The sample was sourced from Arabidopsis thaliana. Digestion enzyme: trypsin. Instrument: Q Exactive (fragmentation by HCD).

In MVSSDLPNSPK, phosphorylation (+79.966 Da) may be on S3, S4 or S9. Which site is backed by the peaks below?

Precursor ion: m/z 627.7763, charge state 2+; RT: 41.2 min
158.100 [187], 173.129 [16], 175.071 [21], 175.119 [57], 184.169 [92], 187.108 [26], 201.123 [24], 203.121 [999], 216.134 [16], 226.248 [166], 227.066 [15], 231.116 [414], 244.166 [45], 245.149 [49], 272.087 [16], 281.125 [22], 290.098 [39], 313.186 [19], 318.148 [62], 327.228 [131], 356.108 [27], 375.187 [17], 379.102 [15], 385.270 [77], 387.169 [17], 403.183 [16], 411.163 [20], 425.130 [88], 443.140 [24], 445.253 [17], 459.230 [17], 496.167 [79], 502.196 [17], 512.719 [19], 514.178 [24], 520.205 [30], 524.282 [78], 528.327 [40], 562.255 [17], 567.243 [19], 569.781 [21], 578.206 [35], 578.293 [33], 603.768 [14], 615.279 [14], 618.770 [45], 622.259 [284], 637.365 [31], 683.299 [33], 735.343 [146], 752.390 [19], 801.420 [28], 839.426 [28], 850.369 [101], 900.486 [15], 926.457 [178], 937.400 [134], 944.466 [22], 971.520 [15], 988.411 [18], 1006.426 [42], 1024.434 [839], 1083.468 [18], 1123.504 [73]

The peptide is MVSSDLPNS(ph)PK, with the modification on S9. The ion evidence from y5 at 622.259, y6 at 735.343 and y7 at 850.369 matches a modified S9 and not a modification on S4. Checked against y5 at 622.259, y6 at 735.343 and y8 at 937.400: S9 fits, no fit for S3.

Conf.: 0.99
Fragment annotation: 175.071 internal-SS, 187.108 internal-VS, 203.121 a2, 231.116 b2, 244.166 y2, 272.087 internal-SSD-H2O, 290.098 internal-SSD, 313.186 y3-H3PO4, 318.148 b3, 379.102 internal-PNS(ph), 387.169 b4-H2O, 403.183 internal-SSDL, 411.163 y3, 502.196 b5-H2O, 512.719 y9(2+), 520.205 b5, 524.282 y5-H3PO4, 562.255 y10(2+), 615.279 b6-H2O, 618.770 precursor-H2O(2+), 622.259 y5, 637.365 y6-H3PO4, 735.343 y6, 752.390 y7-H3PO4, 839.426 y8-H3PO4, 850.369 y7, 926.457 y9-H3PO4, 937.400 y8, 1006.426 y9-H2O, 1024.434 y9, 1123.504 y10